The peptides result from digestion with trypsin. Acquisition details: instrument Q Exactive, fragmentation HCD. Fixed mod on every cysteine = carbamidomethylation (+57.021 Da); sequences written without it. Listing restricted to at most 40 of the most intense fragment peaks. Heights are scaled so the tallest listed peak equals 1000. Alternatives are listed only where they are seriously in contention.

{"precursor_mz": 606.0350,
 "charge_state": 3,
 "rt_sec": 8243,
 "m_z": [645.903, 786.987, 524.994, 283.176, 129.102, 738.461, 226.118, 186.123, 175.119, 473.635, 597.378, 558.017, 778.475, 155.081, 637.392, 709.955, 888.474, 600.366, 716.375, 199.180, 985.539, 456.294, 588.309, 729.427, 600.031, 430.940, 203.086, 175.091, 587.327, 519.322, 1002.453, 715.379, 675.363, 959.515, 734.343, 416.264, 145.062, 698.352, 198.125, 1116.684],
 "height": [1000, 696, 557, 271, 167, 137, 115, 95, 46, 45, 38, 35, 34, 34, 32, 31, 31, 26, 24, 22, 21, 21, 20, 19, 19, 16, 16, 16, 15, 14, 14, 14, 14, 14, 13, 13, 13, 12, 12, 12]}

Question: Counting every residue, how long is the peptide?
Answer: A total of 18 residues.

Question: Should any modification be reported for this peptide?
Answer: Modifications to report: none.

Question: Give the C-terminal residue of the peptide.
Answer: R (arginine).

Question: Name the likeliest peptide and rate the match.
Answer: GSVPGKPGALLNIRPALR (0.99)

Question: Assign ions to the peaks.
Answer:
* 145.062 = b(2)+
* 155.081 = internal-PG
* 175.119 = y(1)+
* 186.123 = internal-GK
* 226.118 = b(3)-H2O+
* 283.176 = internal-PGK
* 456.294 = y(4)+
* 524.994 = y(15)+++
* 558.017 = y(16)+++
* 597.378 = y(11)++
* 600.031 = parent-H2O+++
* 600.366 = parent-NH3+++
* 637.392 = y(12)-NH3++
* 645.903 = y(12)++
* 709.955 = y(13)++
* 729.427 = b(15)++
* 738.461 = y(14)++
* 778.475 = y(15)-NH3++
* 786.987 = y(15)++